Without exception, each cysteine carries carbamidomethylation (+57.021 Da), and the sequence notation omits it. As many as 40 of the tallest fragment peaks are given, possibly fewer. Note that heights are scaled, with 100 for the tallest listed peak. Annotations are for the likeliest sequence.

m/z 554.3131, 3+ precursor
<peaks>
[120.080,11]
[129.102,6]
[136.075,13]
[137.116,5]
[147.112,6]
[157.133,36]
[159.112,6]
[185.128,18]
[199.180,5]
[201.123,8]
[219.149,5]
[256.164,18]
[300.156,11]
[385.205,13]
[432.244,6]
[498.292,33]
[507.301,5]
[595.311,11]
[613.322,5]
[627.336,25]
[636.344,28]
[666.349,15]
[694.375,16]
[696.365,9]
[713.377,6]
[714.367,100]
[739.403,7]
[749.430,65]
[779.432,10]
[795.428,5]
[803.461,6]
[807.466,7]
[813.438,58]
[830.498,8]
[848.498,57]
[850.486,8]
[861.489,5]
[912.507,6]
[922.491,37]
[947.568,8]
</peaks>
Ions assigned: 185.13 y1 +R[Label:13C(6)15N(4)] | 256.16 y2 +A | 385.21 y3 +E | 498.29 y4 +L | 627.34 y5 +E | 714.37 y6 +S | 813.44 y7 +V | 912.51 y8 +V | 507.30 b4 | 636.34 b5 +E | 749.43 b6 +L | 848.50 b7 +V | 947.57 b8 +V | 795.43 y7-18
Candidate peptides:
1. K[Label:13C(6)15N(2)]QELELVVSELEAR[Label:13C(6)15N(4)]: 99%
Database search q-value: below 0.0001; Source protein: Myosin-14 (MYH14, Q7Z406); Location: 934-947; Taxon: Homo sapiens; Precursor neutral mass: 1659.917 Da; Residues whose order the peaks leave open: K1-L4

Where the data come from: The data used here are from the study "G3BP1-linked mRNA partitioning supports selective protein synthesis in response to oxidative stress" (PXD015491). The sample is from Homo sapiens. The proteins were cleaved with trypsin. Run on Orbitrap Fusion Lumos, fragmented with HCD.